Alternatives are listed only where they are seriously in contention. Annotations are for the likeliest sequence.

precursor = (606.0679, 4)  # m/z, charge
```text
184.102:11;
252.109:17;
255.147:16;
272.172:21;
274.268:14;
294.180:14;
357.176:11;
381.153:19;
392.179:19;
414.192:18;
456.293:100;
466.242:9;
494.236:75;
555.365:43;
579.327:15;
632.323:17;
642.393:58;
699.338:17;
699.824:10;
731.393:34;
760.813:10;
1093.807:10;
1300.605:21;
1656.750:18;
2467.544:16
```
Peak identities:
mz,ion
272.172,y2 +PR
456.293,y4 +AL
555.365,y5 +V
642.393,y6 +S
1300.605,b11
699.338,b12^2 +P
255.147,y2-17
294.180,int. PPV
Plausible peptides:
1. LSSPFHAFFHEPPVWSVALPR [90%]
Modifications: none; Monoisotopic mass: 2420.2430 Da; Precursor error: -0.2 ppm; Matched intensity: 47%; Backbone bonds with an ion: 6 of 20; Protein match: Heat shock protein 22 (Hsp22, P02515); Organism: Drosophila melanogaster; Observed mass: 2420.242 Da

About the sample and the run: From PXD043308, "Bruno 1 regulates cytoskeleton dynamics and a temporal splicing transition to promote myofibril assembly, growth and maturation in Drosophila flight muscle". Species sampled: Drosophila melanogaster. Dissected flight muscle (30 flies per sample) processed with iST kit (trypsin); peptides separated on 25 cm C18 nanoLC column, 100 min gradient; Q Exactive HF, data-dependent top-10 acquisition, label-free. Recorded for this sample: material: flight muscle. Proteins were cut into peptides with trypsin. Mass spectrometer Q Exactive HF, fragmentation HCD.